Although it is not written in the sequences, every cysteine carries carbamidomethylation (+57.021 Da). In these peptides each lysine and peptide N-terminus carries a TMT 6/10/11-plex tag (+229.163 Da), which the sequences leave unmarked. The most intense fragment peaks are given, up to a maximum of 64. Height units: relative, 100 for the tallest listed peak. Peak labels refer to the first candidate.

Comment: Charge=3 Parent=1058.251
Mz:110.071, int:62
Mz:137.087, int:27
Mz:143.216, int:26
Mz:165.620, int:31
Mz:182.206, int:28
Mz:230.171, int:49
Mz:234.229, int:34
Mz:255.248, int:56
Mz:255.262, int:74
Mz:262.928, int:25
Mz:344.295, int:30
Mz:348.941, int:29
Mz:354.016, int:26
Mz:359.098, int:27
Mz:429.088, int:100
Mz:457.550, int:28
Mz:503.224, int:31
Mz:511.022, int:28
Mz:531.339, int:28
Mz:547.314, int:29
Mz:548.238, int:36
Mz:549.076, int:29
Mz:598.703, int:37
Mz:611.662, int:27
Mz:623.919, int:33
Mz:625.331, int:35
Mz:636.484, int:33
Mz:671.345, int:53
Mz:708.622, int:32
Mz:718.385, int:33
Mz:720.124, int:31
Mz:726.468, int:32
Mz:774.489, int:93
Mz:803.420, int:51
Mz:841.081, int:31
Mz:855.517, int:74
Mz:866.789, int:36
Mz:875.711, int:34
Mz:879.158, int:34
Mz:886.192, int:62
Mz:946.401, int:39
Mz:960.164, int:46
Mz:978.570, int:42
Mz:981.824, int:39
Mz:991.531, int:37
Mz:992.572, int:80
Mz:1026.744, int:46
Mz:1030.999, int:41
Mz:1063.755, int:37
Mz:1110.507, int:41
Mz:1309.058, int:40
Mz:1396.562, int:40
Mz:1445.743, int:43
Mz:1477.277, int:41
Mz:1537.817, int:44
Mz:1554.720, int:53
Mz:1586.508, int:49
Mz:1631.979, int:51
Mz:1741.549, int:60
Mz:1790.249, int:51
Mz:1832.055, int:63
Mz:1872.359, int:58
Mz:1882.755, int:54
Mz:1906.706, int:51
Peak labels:
774.489	y5
726.468	b5
855.517	b6
992.572	b7
547.314	b8++
718.385	b11-H2O++
991.531	b16-NH3++
110.071	imm. H
230.171	intact tag
Suggested sequence: GLQVVEHTCSITSLMLGETLPSITK
How sure: low

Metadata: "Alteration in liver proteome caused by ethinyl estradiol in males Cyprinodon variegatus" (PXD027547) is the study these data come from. The sample comes from Cyprinodon variegatus. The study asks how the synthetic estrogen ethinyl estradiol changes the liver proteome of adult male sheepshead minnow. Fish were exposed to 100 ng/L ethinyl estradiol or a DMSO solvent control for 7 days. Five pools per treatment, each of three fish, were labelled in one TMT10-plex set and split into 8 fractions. Conditions of this sample: run type: fraction series; material: liver; sex: male; TMT mix: 5 ethinyl estradiol 100 ng/L pools and 5 solvent control (DMSO) pools; time: 7 days exposure. Digested with trypsin. For these measurements the instrument was LTQ Orbitrap Elite.